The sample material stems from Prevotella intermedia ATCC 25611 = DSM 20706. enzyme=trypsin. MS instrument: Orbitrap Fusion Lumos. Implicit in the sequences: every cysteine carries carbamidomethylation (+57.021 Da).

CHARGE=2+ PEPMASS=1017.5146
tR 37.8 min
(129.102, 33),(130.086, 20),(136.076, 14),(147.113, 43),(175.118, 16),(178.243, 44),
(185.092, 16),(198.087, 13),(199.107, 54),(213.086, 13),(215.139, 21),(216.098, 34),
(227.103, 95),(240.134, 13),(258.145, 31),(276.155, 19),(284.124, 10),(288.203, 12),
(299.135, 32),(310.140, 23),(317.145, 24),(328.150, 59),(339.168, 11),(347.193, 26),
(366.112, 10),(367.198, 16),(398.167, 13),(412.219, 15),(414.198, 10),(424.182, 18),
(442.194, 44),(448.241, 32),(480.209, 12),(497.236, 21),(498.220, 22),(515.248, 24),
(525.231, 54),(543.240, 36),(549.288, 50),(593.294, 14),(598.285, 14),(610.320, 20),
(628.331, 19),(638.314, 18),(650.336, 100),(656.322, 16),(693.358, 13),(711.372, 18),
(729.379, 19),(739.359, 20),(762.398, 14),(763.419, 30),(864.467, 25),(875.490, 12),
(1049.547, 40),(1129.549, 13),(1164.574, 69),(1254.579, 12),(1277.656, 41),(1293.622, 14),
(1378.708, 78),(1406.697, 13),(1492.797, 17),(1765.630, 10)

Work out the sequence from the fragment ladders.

With a charge of 2+, the precursor at m/z 1017.5146 amounts to 2033.015 Da as a neutral molecule.

Reading the y ions from the C-terminus, with water plus a proton (19.018) as the start:
y1 147.113: +128.095 = K
y2 276.155: +129.042 = E
y3 347.193: +71.038 = A
y4 448.241: +101.048 = T
y5 549.288: +101.047 = T
y6 650.336: +101.048 = T
y7 763.419: +113.083 = L/I
y8 864.467: +101.048 = T
y10 1049.547: +185.080 = maybe A + N, or G + Q; order not shown
y11 1164.574: +115.027 = D
y12 1277.656: +113.082 = L/I
y13 1378.708: +101.052 = T
From the last y ion to the whole peptide (MH+): 655.31 = an unread stretch

b-ion ladder, read starting at the N-terminus, from a single proton (1.007):
b2 227.103: +226.096 = maybe E + P; order not shown
b3 328.150: +101.047 = T
b4 442.194: +114.044 = N
b5 543.240: +101.046 = T
b6 656.322: +113.082 = L/I

Putting the steps together: <226.096>TNTLTLD<185.080>TLTTTAEK. This is not a full sequence. Read L as L or I.

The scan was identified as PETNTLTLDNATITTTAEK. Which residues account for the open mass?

- PE: calculated 226.095, observed 226.096
- NA: calculated 185.080, observed 185.080
The whole peptide comes to 2033.016 Da, against 2033.015 measured.

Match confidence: 0.99
Ions assigned: 129.102 (y1-18), 130.086 (y1-17), 147.113 (y1), 198.087 (TN-18 internal), 199.107 (a2), 215.139 (TL internal), 216.098 (TN internal), 227.103 (b2), 258.145 (y2-18), 276.155 (y2), 299.135 (TNT-18 internal), 310.140 (b3-18), 317.145 (TNT internal), 328.150 (b3), 347.193 (y3), 414.198 (a4), 424.182 (b4-18), 442.194 (b4), 448.241 (y4), 515.248 (a5), 525.231 (b5-18), 543.240 (b5), 549.288 (y5), 628.331 (a6), 638.314 (b6-18), 650.336 (y6), 656.322 (b6), 739.359 (b7-18), 763.419 (y7), 864.467 (y8), 1049.547 (y10), 1164.574 (y11), 1254.579 (b12-17), 1277.656 (y12), 1378.708 (y13)